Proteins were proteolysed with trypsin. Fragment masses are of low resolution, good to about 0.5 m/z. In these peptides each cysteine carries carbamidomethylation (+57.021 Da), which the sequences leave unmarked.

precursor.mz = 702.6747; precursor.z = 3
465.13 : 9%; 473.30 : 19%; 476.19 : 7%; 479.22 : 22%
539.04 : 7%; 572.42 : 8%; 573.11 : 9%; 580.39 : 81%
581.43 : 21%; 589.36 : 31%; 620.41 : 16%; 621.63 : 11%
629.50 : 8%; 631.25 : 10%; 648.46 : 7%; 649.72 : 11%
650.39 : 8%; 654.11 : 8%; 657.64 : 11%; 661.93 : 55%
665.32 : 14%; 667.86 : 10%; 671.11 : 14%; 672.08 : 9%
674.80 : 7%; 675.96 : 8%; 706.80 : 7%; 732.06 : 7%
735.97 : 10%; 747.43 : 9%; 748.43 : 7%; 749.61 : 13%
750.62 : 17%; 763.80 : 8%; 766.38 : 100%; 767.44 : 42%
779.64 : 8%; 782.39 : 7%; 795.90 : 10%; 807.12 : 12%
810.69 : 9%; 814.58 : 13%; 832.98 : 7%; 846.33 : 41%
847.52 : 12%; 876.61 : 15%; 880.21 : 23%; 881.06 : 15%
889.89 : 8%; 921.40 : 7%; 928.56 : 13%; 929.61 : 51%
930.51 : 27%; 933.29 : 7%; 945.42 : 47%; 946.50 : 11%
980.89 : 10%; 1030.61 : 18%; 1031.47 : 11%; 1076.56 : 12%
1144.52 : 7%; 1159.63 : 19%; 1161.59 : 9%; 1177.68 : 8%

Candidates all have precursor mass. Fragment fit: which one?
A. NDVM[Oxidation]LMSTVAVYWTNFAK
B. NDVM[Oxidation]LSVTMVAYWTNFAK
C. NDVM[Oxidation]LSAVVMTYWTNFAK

The answer is NDVM[Oxidation]LSAVVMTYWTNFAK, option C.

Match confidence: near certain, 99%
Marked peaks:
473.30	b9(2+)
476.19	b4
479.22	y4
539.04	b10(2+)
580.39	y5
589.36	b5 or b11(2+)
631.25	y10(2+)
661.93	b12-H2O(2+)
671.11	b12(2+)
706.80	y12-H2O(2+)
747.43	b7
763.80	b13(2+)
766.38	y6
767.44	y6 M+1
814.58	b14(2+)
846.33	b8
847.52	b8 M+1
929.61	y7
930.51	y7 M+1
945.42	b9 or b16(2+)
1030.61	y8
1031.47	y8 M+1
1076.56	b10
1144.52	y9-NH3
1161.59	y9
1177.68	b11